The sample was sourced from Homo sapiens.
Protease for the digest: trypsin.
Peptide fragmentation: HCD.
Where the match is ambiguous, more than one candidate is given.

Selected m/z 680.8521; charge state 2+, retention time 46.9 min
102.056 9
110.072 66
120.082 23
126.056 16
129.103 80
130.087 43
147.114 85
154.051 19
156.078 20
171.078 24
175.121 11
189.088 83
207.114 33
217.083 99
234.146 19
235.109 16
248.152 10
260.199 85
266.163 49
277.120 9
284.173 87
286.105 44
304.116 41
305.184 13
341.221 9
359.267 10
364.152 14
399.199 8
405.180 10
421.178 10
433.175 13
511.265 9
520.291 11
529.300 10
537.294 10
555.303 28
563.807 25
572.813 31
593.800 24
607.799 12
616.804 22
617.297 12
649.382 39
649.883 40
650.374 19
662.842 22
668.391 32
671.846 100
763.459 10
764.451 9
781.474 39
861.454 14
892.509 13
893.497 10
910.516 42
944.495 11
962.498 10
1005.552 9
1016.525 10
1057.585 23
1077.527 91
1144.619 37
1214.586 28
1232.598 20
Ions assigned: {"147.114": "y1", "284.173": "y2", "399.199": "y3", "555.303": "y4", "668.391": "y5", "781.474": "y6", "910.516": "y7", "1057.585": "y8", "529.300": "y8 2+", "1144.619": "y9", "572.813": "y9 2+", "217.083": "b2", "304.116": "b3", "962.498": "b8", "1077.527": "b9", "1214.586": "b10", "607.799": "b10 2+", "129.103": "y1-H2O", "130.087": "y1-NH3", "266.163": "y2-H2O", "537.294": "y4-H2O", "650.374": "y5-H2O", "763.459": "y6-H2O", "764.451": "y6-NH3", "892.509": "y7-H2O", "893.497": "y7-NH3", "520.291": "y8-H2O 2+", "563.807": "y9-H2O 2+", "286.105": "b3-H2O", "433.175": "b4-H2O", "944.495": "b8-H2O", "189.088": "a2", "671.846": "p-H2O 2+", "207.114": "internal-SF-CO", "235.109": "internal-SF", "277.120": "internal-FE", "364.152": "internal-ESF", "102.056": "E immonium", "110.072": "H immonium", "120.082": "F immonium"}
Likeliest peptide: SESFELLRDHK
Conf.: secure, 99%
Chemical formula: C59H93N17O20
Error: +8.3 ppm
Taxon: Homo sapiens
Measured neutral mass: 1359.690 Da